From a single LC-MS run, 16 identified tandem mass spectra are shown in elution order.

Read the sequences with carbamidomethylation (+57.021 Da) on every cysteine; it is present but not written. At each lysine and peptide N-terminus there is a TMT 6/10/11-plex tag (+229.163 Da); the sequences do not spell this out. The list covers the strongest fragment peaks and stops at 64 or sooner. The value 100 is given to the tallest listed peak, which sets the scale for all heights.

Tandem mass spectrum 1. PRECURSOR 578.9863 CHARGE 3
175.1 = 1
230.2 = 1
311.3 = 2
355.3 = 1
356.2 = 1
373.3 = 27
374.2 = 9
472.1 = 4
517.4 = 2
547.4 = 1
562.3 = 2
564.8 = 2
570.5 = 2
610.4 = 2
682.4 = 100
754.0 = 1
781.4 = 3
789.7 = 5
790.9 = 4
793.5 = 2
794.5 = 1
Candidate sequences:
  SAEFEKPDPTR	good, 90%
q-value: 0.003; From protein: Zinc finger CCHC domain-containing protein 17 (ZCCHC17, Q9NP64); Order taken from the database: S1-E5, K6-D8, P9-T10
Marked peaks: 373.3 y3; 374.2 y3 isotope; 472.1 y6++; 682.4 b8++; 781.4 b10++; 793.5 b5

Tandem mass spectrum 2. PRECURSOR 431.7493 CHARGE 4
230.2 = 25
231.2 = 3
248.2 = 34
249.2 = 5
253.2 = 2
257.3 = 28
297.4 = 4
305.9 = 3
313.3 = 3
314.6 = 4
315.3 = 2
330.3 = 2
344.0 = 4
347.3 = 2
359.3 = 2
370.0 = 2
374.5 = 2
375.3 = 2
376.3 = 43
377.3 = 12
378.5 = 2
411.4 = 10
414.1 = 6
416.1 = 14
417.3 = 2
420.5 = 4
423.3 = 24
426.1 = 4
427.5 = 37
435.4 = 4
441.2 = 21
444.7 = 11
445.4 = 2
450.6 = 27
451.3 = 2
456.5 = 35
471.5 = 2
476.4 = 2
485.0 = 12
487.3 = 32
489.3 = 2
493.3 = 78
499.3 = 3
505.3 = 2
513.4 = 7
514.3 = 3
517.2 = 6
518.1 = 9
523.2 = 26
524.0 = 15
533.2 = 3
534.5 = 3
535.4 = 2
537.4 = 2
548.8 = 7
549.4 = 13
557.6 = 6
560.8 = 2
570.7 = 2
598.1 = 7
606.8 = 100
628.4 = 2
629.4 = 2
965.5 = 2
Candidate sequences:
  NPVSAGGSSAPPPK	firm, 98%
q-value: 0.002; From protein: Proline-rich protein 12 (PRR12, Q9ULL5); Order taken from the database: N1-P2, V3-S4, A5-G7, S9-P13
Marked peaks: 359.3 y1-NH3; 376.3 y1; 377.3 y1 isotope; 423.3 b2-H2O; 427.5 parent-H2O++++; 441.2 b2; 450.6 b8++; 456.5 y7++; 485.0 b9-H2O++ or y8++; 523.2 b3-NH3; 549.4 y10++

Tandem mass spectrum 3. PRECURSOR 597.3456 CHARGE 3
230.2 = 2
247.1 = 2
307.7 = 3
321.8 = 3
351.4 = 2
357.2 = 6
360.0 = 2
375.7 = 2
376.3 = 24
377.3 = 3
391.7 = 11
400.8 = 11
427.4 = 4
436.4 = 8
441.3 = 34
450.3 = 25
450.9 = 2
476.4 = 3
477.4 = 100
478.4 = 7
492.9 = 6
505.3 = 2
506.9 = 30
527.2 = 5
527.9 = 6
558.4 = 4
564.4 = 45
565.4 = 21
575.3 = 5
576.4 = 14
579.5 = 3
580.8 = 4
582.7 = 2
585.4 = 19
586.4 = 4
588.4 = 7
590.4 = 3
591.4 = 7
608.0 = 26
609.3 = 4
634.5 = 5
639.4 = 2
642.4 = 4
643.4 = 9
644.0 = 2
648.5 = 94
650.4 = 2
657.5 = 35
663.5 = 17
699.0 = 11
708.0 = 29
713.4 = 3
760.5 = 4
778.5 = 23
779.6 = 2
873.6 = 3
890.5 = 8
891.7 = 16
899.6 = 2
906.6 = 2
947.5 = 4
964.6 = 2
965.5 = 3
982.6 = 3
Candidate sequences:
  QFHASVIDSVTK	firm, 98%
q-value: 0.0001; From protein: Sacsin (SACS, Q9NZJ4); Order taken from the database: Q1-F2
Marked peaks: 321.8 b3++; 376.3 y1; 377.3 y1 isotope; 400.8 b5++; 441.3 b6-H2O++; 450.3 b6++; 477.4 y2; 478.4 y2 isotope; 506.9 b7++; 564.4 b8++; 576.4 y3; 608.0 b9++; 642.4 b3; 643.4 y10++; 648.5 b10-H2O++; 657.5 b10++; 663.5 y4; 699.0 b11-H2O++; 708.0 b11++ or y11-H2O++; 713.4 b4; 760.5 y5-H2O; 778.5 y5; 779.6 y5 isotope; 873.6 y6-H2O; 891.7 y6; 899.6 b6

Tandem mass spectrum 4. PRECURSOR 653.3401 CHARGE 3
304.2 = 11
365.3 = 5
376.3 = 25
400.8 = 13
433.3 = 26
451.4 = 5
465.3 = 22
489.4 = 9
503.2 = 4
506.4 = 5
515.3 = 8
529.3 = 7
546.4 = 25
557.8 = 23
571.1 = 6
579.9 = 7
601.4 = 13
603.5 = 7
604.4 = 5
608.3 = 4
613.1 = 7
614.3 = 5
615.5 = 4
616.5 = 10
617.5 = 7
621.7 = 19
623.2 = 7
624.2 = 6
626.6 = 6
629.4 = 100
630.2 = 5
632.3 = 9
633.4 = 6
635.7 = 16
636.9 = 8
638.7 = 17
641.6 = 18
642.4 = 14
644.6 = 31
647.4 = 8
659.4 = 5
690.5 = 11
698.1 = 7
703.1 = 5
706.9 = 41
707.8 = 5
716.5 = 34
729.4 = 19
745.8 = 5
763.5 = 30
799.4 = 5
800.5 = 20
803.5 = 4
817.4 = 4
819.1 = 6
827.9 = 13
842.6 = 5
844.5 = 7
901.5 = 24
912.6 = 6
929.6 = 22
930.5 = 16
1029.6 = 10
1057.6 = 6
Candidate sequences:
  ELEQAEQGQGLLEER	firm, 99%
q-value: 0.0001; From protein: Double C2-like domain-containing protein alpha (DOC2A, Q14183); Order taken from the database: E1-E3, E14-R15
Marked peaks: 304.2 y2; 400.8 b5++; 433.3 y3; 451.4 y8++; 465.3 b6++; 515.3 y9++; 546.4 y4; 557.8 b8++; 579.9 y10++; 601.4 b3; 641.6 b10-H2O++; 647.4 parent-H2O+++; 659.4 y5; 706.9 b11++; 716.5 y6; 729.4 b4; 763.5 b12++; 800.5 b5 or y14++; 827.9 b13++; 844.5 y7; 901.5 y8; 912.6 b6-NH3; 929.6 b6; 930.5 b6 isotope; 1029.6 y9; 1057.6 b7

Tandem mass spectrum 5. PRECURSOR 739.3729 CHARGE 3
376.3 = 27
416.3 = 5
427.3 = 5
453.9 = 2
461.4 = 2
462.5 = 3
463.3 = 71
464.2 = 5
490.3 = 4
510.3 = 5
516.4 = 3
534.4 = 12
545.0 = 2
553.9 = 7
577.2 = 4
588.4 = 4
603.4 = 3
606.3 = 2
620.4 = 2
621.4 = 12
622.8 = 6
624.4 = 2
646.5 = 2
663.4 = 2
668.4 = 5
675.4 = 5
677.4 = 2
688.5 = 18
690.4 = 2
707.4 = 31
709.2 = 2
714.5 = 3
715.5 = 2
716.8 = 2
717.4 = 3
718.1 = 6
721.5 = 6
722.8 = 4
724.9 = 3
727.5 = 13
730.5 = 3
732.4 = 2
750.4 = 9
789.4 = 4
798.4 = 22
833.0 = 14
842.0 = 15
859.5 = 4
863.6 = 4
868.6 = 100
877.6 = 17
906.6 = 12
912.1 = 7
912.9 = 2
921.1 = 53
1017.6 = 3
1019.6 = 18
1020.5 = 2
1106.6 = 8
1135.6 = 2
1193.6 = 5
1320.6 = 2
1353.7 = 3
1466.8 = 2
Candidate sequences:
  SVSCDGALSSCIESASK	firm, 99%
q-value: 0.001; From protein: Rho GTPase-activating protein 11A (ARHGAP11A, Q6P4F7); Order taken from the database: S1-V2, S3-C4, D5-A7
Marked peaks: 376.3 y1; 416.3 b2; 463.3 y2; 464.2 y2 isotope; 510.3 b8++; 516.4 y3-H2O; 534.4 y3; 553.9 b9++; 588.4 b10-H2O++; 603.4 y4-H2O; 621.4 y4; 663.4 b4; 668.4 b11-H2O++; 677.4 b11++; 724.9 b12-H2O++; 750.4 y5; 789.4 b13-H2O++; 798.4 b13++; 833.0 b14-H2O++; 842.0 b14++; 863.6 y6; 868.6 b15-H2O++; 877.6 b15++; 906.6 b7; 912.1 b16-H2O++; 921.1 b16++; 1019.6 b8; 1020.5 b8 isotope; 1106.6 b9; 1193.6 b10; 1353.7 b11; 1466.8 b12

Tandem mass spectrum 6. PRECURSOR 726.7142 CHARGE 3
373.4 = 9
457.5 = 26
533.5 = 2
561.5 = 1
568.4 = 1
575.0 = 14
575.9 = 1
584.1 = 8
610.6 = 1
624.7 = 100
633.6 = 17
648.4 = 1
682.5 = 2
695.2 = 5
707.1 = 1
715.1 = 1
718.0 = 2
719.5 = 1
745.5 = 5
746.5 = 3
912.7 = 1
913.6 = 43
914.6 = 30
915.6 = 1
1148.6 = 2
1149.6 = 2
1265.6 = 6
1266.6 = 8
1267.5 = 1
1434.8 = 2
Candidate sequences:
  DQFVCGETVPAPSANK	good, 90%
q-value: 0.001; From protein: Diphthamide biosynthesis protein 3 (DPH3, Q96FX2); Order taken from the database: D1-V4, C5-T8, P10-A11, S13-K16
Marked peaks: 373.4 y5++; 457.5 y7++; 575.0 b8-H2O++; 584.1 b8++; 624.7 b9-H2O++; 633.6 b9++; 648.4 y4; 719.5 b4; 745.5 y5; 746.5 y5 isotope; 913.6 y7; 914.6 y7 isotope; 1148.6 b8-H2O; 1265.6 b9

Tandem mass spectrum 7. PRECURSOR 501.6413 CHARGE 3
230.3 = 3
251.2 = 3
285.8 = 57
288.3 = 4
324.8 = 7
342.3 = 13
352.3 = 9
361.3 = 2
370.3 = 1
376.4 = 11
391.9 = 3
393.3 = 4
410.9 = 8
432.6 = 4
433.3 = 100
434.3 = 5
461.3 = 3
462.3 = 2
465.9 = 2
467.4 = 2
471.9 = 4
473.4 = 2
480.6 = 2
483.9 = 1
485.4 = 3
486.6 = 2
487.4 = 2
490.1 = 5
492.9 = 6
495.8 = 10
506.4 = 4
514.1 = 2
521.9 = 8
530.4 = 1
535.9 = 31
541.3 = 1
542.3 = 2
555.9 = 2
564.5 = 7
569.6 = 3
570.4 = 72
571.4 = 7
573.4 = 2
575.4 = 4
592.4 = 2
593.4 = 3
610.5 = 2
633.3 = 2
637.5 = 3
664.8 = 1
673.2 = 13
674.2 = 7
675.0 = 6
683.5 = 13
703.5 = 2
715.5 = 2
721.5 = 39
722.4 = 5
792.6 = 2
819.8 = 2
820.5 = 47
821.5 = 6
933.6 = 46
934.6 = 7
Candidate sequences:
  YLSQVLHGK	firm, 99%
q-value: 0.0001; From protein: HSPB1-associated protein 1 (HSPBAP1, Q96EW2); Order taken from the database: none
Marked peaks: 285.8 y3++; 342.3 y4++; 352.3 b4-H2O++; 376.4 y1; 391.9 y5++; 393.3 b1; 410.9 b5++; 433.3 y2; 434.3 y2 isotope; 495.8 parent-H2O+++; 506.4 b2; 535.9 b7++; 564.5 b8++; 570.4 y3; 571.4 y3 isotope; 575.4 b3-H2O; 593.4 b3; 683.5 y4; 721.5 b4; 722.4 b4 isotope; 820.5 b5; 821.5 b5 isotope; 933.6 b6; 934.6 b6 isotope

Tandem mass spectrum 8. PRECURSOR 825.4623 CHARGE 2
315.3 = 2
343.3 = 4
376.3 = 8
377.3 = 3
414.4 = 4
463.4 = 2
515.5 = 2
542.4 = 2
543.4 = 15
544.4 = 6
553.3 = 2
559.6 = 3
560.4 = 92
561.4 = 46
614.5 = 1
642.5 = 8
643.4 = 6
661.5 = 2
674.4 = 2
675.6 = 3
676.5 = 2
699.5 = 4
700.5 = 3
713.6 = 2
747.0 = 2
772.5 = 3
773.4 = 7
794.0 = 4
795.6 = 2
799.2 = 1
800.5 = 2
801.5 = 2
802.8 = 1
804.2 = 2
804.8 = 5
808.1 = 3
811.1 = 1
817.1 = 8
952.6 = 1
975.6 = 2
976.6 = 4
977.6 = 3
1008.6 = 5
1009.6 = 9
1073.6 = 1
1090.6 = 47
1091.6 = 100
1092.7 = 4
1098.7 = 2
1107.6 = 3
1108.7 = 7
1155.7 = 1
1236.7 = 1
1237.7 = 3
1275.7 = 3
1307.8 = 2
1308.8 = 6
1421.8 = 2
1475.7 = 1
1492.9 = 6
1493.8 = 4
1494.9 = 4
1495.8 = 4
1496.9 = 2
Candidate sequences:
  LAEVGEFDPSK	firm, 99%
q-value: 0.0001; From protein: Coiled-coil domain-containing protein 106 (CCDC106, Q9BWC9); Order taken from the database: E6-F7
Marked peaks: 315.3 a1; 343.3 b1; 376.3 y1; 377.3 y1 isotope; 414.4 b2; 463.4 y2; 542.4 y3-H2O; 543.4 b3; 544.4 b3 isotope; 560.4 y3; 642.5 b4; 675.6 y4; 676.5 y4 isotope; 699.5 b5; 975.6 b7; 1008.6 y7; 1090.6 b8; 1107.6 y8; 1307.8 y10

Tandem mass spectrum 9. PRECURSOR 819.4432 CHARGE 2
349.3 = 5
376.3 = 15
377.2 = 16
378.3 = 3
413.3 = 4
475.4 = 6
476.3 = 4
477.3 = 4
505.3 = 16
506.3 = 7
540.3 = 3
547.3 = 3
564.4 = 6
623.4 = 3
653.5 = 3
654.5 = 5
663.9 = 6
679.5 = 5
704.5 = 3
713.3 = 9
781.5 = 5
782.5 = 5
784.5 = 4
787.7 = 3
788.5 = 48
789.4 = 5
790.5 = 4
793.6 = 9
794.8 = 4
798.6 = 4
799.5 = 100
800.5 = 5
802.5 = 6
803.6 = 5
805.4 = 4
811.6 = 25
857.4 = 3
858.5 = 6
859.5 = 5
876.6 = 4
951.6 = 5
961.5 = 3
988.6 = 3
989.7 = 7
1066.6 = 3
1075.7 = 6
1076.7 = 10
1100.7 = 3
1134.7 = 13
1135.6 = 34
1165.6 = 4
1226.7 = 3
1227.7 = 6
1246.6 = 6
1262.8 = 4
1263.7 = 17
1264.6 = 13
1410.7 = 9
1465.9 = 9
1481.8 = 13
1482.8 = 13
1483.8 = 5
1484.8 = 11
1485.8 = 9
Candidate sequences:
  FYLQGYCTK	good, 90%
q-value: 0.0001; From protein: Zinc finger CCCH domain-containing protein 6 (ZC3H6, P61129); Order taken from the database: G5-C7
Marked peaks: 349.3 a1; 376.3 y1; 377.2 b1; 378.3 b1 isotope; 477.3 y2; 540.3 b2; 653.5 b3; 781.5 b4; 857.4 y5; 1262.8 b8

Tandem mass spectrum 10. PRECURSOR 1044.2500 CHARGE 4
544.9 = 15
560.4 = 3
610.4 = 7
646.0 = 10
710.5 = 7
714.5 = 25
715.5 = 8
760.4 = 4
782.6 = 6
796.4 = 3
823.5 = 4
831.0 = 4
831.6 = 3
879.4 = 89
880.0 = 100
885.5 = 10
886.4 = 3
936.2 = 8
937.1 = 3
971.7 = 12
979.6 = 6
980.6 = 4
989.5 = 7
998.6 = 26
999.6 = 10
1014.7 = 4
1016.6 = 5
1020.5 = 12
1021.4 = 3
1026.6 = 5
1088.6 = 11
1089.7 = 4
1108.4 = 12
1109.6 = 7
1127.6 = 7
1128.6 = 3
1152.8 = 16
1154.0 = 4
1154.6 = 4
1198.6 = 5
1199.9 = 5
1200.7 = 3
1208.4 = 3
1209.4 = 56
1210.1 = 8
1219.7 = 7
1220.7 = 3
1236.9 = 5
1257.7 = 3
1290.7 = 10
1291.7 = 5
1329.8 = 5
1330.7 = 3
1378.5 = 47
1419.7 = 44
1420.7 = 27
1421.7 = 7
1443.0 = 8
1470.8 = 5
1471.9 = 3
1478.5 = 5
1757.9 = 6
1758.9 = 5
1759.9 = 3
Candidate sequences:
  DQSEATQVMAEPGEGGSETVALPPPPPSEEGGVPQDAAGR	good, 90%
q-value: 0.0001; From protein: Testis-specific Y-encoded-like protein 1 (TSPYL1, Q9H0U9); Order taken from the database: D1-S3, E4-A5, T6-Q7, G13-E14, G15-V20, P25-V33, P34-R40
Marked peaks: 544.9 b8++; 560.4 b3; 646.0 b10++; 714.5 y7; 715.5 y7 isotope; 760.4 b5; 782.6 y16++; 831.0 y17++; 879.4 y18++; 936.2 y19++; 971.7 y20++; 989.5 b7; 1088.6 b8; 1089.7 b8 isotope; 1152.8 b21++; 1209.4 b22++; 1219.7 b9; 1220.7 b9 isotope; 1236.9 y26++; 1257.7 b23++; 1290.7 b10; 1291.7 b10 isotope; 1329.8 y28++; 1378.5 y29++; 1419.7 b11; 1420.7 b11 isotope; 1443.0 y30++ or b27-H2O++; 1757.9 y18; 1758.9 y18 isotope

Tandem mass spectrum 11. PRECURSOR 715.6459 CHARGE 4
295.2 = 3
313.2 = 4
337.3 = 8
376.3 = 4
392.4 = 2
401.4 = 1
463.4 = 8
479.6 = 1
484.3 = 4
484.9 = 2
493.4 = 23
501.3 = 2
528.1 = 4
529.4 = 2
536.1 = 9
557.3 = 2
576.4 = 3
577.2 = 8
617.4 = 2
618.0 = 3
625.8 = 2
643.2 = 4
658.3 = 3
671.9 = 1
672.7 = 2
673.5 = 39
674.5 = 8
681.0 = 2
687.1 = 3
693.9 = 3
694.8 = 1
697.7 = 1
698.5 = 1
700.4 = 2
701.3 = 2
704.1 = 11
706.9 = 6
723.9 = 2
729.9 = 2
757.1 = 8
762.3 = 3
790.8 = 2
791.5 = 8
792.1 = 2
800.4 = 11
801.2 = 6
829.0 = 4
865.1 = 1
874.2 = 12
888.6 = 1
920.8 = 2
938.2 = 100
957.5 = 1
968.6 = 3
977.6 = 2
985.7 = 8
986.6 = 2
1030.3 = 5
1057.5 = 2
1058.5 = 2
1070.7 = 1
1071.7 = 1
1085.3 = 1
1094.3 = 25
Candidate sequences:
  VVSSEGGRPSVDLSFQPSQPLSK	firm, 99%
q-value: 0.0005; From protein: Tuberin (TSC2, P49815); Order taken from the database: V1-D12, P17-S18
Marked peaks: 337.3 y4++; 376.3 y1; 463.4 y2; 493.4 y7++; 576.4 y3; 673.5 y4; 674.5 y4 isotope; 700.4 b12++; 757.1 b13++; 791.5 b14-H2O++; 800.4 b14++; 829.0 y13-H2O++; 874.2 b15++; 938.2 b16++; 977.6 b17-H2O++; 985.7 y7; 986.6 y7 isotope; 1030.3 b18++; 1094.3 b19++

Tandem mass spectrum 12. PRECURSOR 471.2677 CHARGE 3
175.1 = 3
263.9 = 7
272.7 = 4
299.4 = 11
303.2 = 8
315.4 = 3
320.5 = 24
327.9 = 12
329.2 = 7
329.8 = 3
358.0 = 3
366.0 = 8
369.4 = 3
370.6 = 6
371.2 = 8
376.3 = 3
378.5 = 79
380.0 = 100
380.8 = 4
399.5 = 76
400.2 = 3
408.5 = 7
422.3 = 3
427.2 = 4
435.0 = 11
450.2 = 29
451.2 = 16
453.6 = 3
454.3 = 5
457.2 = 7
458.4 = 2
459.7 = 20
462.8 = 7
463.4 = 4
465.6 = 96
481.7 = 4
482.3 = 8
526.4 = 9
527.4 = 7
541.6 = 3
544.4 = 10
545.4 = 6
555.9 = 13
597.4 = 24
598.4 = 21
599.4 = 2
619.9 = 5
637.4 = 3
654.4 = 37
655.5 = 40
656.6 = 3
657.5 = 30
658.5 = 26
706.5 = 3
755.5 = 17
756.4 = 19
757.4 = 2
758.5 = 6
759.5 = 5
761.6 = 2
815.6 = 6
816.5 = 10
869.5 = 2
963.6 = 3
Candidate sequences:
  QVSITGFFQR	firm, 99%
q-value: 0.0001; From protein: DNA polymerase delta subunit 3 (POLD3, Q15054); Order taken from the database: Q1-S3, Q9-R10
Marked peaks: 299.4 y4++; 303.2 y2; 327.9 y5++; 378.5 y6++; 380.0 b5++; 399.5 b6-H2O++; 435.0 y7++; 450.2 y3; 465.6 parent-H2O+++; 526.4 b3-H2O; 544.4 b3; 597.4 y4; 637.4 y5-NH3; 654.4 y5; 657.5 b4; 755.5 y6; 758.5 b5; 815.6 b6

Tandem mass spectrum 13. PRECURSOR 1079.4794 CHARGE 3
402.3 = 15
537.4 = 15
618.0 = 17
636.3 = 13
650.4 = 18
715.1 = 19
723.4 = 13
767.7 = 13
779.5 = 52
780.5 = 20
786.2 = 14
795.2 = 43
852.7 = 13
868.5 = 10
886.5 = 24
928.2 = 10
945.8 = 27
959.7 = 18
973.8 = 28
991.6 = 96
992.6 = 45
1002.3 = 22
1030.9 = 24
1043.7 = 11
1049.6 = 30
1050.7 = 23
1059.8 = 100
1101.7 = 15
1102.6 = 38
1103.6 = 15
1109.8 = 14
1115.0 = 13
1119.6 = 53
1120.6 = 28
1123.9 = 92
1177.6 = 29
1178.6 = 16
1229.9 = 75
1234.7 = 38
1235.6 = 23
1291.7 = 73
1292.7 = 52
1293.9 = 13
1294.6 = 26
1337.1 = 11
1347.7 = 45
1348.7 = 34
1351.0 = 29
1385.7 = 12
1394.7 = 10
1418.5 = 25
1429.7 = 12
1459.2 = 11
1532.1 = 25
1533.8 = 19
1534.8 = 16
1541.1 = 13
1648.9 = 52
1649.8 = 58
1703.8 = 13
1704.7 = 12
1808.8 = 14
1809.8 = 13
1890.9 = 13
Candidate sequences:
  GDYASYYQGLWDCHGDQPDELSFQR	firm, 99%
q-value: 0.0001; From protein: Isoform 2 of Src kinase-associated phosphoprotein 1 (SKAP1, Q86WV1-2); Order taken from the database: G1-D2, G9-L10, G15-D16, P18-D19, S22-Q24
Marked peaks: 402.3 b2; 537.4 y4; 618.0 y10++ or b9++; 636.3 b4; 650.4 y5; 715.1 y12++; 723.4 b5; 779.5 y6; 780.5 y6 isotope; 795.2 y13++; 852.7 y14++; 868.5 b6-H2O; 886.5 b6; 945.8 y15++; 973.8 b14++; 991.6 y8; 992.6 y8 isotope; 1002.3 y16++ or b15++; 1030.9 y17++; 1049.6 b7; 1050.7 b7 isotope; 1059.8 b16++; 1101.7 y9-H2O; 1102.6 y9-NH3; 1103.6 y9-NH3 isotope; 1119.6 y9; 1120.6 y9 isotope; 1123.9 b17++; 1177.6 b8; 1178.6 b8 isotope; 1229.9 b19++; 1234.7 y10 or b9; 1291.7 y11; 1292.7 y11 isotope; 1337.1 y22++; 1347.7 b10; 1348.7 b10 isotope; 1351.0 b21++; 1418.5 y23++; 1532.1 b24++; 1533.8 b11; 1534.8 b11 isotope; 1648.9 b12; 1649.8 b12 isotope; 1703.8 y14; 1704.7 y14 isotope; 1808.8 b13; 1809.8 b13 isotope

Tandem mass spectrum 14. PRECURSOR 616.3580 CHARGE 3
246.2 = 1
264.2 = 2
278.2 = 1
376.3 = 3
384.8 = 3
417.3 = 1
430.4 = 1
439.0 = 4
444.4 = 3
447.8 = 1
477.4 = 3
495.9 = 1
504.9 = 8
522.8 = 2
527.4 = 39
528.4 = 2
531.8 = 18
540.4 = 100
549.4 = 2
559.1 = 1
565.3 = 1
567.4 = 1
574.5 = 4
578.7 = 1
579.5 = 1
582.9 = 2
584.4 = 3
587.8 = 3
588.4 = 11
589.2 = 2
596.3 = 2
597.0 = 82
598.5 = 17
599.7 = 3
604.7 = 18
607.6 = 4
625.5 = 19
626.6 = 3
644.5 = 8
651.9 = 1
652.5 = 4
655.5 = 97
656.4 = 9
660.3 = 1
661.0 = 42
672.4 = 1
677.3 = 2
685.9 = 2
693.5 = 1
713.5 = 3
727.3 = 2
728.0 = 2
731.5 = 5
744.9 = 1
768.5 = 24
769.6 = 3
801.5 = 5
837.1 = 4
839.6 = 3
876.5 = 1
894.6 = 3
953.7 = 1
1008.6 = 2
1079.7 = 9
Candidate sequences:
  TLSLSYNALGAPALAR	firm, 99%
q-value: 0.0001; From protein: Tonsoku-like protein (TONSL, Q96HA7); Order taken from the database: T1-L2, S3-L4, P12-L14
Marked peaks: 384.8 y8++; 444.4 b2; 477.4 y10++; 504.9 b7++; 527.4 y5; 528.4 y5 isotope; 531.8 b8-H2O++ or b8-NH3++; 540.4 b8++; 597.0 b9++; 598.5 y6; 625.5 b10++; 644.5 b4; 655.5 y7; 656.4 y7 isotope; 661.0 b11++; 713.5 b5-H2O; 731.5 b5; 768.5 y8; 769.6 y8 isotope; 801.5 b14++; 837.1 b15++; 839.6 y9; 894.6 b6; 953.7 y10; 1008.6 b7; 1079.7 b8

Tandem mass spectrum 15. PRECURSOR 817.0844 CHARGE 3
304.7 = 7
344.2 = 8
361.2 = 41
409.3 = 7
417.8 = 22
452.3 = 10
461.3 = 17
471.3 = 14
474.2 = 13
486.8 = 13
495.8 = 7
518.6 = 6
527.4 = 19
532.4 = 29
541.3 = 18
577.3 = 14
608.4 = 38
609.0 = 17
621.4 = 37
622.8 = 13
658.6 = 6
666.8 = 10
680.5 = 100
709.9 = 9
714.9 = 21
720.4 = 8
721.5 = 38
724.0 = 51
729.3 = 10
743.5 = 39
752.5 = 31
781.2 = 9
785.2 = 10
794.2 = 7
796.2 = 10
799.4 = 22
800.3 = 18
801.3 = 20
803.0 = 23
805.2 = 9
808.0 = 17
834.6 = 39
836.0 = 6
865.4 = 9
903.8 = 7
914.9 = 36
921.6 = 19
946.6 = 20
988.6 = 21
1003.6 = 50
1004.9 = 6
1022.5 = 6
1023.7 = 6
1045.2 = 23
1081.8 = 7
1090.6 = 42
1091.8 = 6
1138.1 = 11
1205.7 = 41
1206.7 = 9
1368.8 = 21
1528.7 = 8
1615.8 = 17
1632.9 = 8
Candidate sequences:
  LQHLLSCYDSGEPVFLGER	firm, 99%
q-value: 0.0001; From protein: Beta-1,3-glucosyltransferase (B3GLCT, Q6Y288); Order taken from the database: L1-Q2, G17-E18
Marked peaks: 304.7 b3++; 344.2 y3-NH3; 361.2 y3; 409.3 y7++; 417.8 b5++; 461.3 b6++; 471.3 b2; 474.2 y4; 541.3 b7++; 608.4 b3; 621.4 y5; 622.8 b8++; 680.5 b9++; 714.9 b10-H2O++; 720.4 y6; 721.5 b4; 724.0 b10++; 743.5 b11-H2O++; 752.5 b11++; 799.4 y14-H2O++ or y7-H2O; 808.0 b12-H2O++; 834.6 b5; 914.9 b14++; 921.6 b6 or y16++; 946.6 y8; 988.6 b15++; 1003.6 y9; 1045.2 b16++ or y18-H2O++; 1081.8 b7; 1090.6 y10; 1091.8 y10 isotope; 1138.1 b18++; 1205.7 y11; 1206.7 y11 isotope; 1368.8 y12; 1528.7 y13; 1615.8 y14; 1632.9 b12

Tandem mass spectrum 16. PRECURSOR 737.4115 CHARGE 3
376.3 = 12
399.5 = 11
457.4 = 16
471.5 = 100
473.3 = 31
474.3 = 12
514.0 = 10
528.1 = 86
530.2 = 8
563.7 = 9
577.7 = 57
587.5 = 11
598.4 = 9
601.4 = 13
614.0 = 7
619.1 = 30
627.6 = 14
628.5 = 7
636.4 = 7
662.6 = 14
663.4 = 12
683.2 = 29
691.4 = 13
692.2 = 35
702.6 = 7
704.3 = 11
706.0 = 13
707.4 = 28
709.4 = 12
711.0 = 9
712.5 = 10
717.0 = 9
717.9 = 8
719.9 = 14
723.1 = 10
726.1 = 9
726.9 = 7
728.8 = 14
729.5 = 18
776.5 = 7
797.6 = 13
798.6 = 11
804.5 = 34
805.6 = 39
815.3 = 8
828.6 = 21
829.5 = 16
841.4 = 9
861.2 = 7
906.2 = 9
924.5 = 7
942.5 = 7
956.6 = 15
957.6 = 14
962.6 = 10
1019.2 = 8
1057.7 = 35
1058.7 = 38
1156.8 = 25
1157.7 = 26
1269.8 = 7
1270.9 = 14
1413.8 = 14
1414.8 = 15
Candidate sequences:
  EMSNLHLVTQVQAELLR	firm, 99%
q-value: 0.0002; From protein: 5-azacytidine-induced protein 2 (AZI2, Q9H6S1); Order taken from the database: E1-M2, S3-N4, E14-R17
Marked peaks: 471.5 b6++; 528.1 b7++; 577.7 b8++; 601.4 y5; 619.1 b9-H2O++; 691.4 b4; 692.2 b10++; 704.3 y12++; 729.5 y6; 776.5 a5; 804.5 b5; 805.6 b12++; 828.6 y7; 841.4 b13++; 861.2 y15++; 924.5 b6-NH3; 956.6 y8; 1057.7 y9; 1156.8 y10; 1269.8 y11

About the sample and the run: Organism: Homo sapiens. Experimental condition: run type: fraction series; strain: Jurkat; material: cells; health: T-cell acute lymphoblastic leukemia cell line; time: 4 hours; tmt channels: vehicle (DMSO) x3, ALV1 1 µM, ALV2 1 µM; fraction: 11. Proteolysis: trypsin. Data were collected with CID fragmentation on Orbitrap Fusion Lumos. Fragment m/z values are accurate only to about 0.5.